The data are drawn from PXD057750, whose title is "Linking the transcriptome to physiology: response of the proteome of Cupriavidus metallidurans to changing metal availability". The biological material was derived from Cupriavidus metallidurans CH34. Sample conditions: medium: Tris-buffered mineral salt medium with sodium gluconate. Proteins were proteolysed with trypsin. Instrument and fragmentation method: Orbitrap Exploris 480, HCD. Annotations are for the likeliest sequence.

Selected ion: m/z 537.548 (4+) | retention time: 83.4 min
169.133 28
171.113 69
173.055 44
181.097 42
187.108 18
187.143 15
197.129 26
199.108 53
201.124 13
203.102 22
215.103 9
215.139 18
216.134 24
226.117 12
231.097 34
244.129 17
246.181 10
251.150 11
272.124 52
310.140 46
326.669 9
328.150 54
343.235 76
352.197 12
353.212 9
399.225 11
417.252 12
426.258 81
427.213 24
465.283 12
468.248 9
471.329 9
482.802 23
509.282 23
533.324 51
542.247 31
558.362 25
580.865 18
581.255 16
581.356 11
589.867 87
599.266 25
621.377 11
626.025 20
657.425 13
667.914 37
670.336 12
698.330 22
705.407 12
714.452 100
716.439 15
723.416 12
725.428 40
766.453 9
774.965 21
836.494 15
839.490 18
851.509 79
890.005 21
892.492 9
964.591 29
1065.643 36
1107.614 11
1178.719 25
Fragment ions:
- y2, 246.181
- y3, 343.235
- y4, 471.329
- y5, 558.362
- y6, 657.425
- y7, 714.452
- y8, 851.509
- y8^2, 426.258
- y9, 964.591
- y9^2, 482.802
- y10, 1065.643
- y10^2, 533.324
- y11, 1178.719
- y11^2, 589.867
- y13^2, 667.914
- y14^2, 725.428
- y15^2, 774.965
- y16^2, 839.490
- y17^2, 890.005
- y18^3, 626.025
- b2, 173.055
- b3, 272.124
- b6, 599.266
- b7, 698.330
- y8-H2O^2, 417.252
- y11-H2O^2, 580.865
- y11-NH3^2, 581.356
- y15-NH3^2, 766.453
- b6-H2O, 581.255
- a3, 244.129
- a7, 670.336
- VP-CO internal, 169.133
- PT-CO internal, 171.113
- PT-H2O internal, 181.097
- VS internal, 187.108
- LT-CO internal, 187.143
- VP internal, 197.129
- PT internal, 199.108
- TE-CO internal, 203.102
- DV internal, 215.103
- LT internal, 215.139
- SK internal, 216.134
- TE internal, 231.097
- LH internal, 251.150
- PTE-H2O internal, 310.140
- PTE internal, 328.150
- TLH internal, 352.197
- LTLH internal, 465.283
- PTEVD internal, 542.247
Match: GDVPTEVDGVLTLHGVSKPVK 0.99
Matched intensity: 89% | Bonds covered: 17 of 20 | Source protein: Polyprenyl-pyrophosphate binding protein (yceI, Q1LJ50)